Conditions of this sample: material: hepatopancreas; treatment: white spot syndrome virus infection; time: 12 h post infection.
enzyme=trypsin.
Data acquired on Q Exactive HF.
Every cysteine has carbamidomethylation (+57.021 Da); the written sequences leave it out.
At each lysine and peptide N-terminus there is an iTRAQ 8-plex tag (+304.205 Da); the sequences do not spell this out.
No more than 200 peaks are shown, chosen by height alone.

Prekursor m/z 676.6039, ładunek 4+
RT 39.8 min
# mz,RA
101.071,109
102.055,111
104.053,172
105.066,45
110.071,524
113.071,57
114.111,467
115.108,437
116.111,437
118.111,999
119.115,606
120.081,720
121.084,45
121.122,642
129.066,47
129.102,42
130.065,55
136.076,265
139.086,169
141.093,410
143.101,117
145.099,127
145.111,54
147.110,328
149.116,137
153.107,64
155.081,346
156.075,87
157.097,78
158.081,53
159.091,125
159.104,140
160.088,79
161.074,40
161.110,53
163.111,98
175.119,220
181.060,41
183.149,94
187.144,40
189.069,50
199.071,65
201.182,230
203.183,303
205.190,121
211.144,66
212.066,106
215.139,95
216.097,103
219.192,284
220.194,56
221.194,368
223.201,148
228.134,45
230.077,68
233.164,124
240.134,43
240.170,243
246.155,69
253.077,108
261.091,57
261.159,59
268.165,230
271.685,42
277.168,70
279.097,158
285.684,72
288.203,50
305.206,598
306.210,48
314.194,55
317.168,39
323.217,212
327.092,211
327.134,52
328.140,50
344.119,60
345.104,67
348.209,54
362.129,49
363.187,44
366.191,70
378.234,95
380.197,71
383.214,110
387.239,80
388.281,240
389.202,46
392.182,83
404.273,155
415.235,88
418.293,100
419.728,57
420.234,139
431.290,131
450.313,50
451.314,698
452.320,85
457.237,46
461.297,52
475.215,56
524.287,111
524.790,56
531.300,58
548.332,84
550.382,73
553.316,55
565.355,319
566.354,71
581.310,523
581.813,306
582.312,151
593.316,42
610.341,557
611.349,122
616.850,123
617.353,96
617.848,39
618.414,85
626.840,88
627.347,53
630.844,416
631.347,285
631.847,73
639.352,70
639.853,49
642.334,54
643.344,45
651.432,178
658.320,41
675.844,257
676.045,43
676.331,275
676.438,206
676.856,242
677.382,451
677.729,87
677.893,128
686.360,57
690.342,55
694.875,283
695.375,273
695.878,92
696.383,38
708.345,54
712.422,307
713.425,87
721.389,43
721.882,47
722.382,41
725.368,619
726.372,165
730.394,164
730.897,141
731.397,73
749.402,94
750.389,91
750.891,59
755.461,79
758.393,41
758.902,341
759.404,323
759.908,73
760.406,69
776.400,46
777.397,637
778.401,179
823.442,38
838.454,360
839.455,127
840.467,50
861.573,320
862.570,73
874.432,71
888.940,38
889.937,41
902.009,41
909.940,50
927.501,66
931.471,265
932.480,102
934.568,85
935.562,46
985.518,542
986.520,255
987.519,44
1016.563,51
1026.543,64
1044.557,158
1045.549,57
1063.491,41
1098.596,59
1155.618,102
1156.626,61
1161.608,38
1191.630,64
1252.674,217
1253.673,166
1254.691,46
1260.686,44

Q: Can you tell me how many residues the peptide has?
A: 18 residues.

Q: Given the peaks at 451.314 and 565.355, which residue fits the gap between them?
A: The difference is 114.041, which corresponds to asparagine (N), residue mass 114.043.

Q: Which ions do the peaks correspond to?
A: y1 = 451.31 | y2 = 565.36 | y3 = 712.42 | y5 = 927.50 | y9++ = 658.32 | b1 = 404.27 | b3 = 618.41 | b4 = 755.46 | b4++ = 378.23 | b6++ = 524.29 | b7 = 1161.61 | b7++ = 581.31 | b8 = 1260.69 | b8++ = 630.84 | b9++ = 694.88 | b10++ = 730.39 | b11++ = 758.90 | b13++ = 888.94 | y2-NH3 = 548.33 | y4-NH3 = 823.44 | b9-NH3++ = 686.36 | b10-H2O++ = 721.39 | b10-NH3++ = 721.88 | b11-NH3++ = 750.39 | imm(Q) = 101.07 | imm(E) = 102.06 | imm(M) = 104.05 | imm(H) = 110.07 | imm(Y) = 136.08 | tag reporter = 114.11 | tag reporter = 115.11 | tag reporter = 116.11 | tag reporter = 118.11 | tag reporter = 119.12 | tag reporter = 121.12 | y1 isotope = 452.32 | b6++ isotope = 524.79 | y2 isotope = 566.35 | b7++ isotope = 581.81 | b7++ 2nd isotope = 582.31 | b8++ isotope = 631.35 | b8++ 2nd isotope = 631.85 | b9++ isotope = 695.38 | b9++ 2nd isotope = 695.88 | b9++ 3rd isotope = 696.38 | y3 isotope = 713.43 | b10-NH3++ isotope = 722.38 | b10++ isotope = 730.90 | b10++ 2nd isotope = 731.40 | b11-NH3++ isotope = 750.89 | b11++ isotope = 759.40 | b11++ 2nd isotope = 759.91 | b11++ 3rd isotope = 760.41

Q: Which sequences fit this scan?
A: VTIHYENVQAGMESQFNK
Certainty: 99%

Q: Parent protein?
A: Metalloendopeptidase (C7M84_020533, A0A3R7P5D9), residues 169 to 186; number of other genes with the same peptide: 1.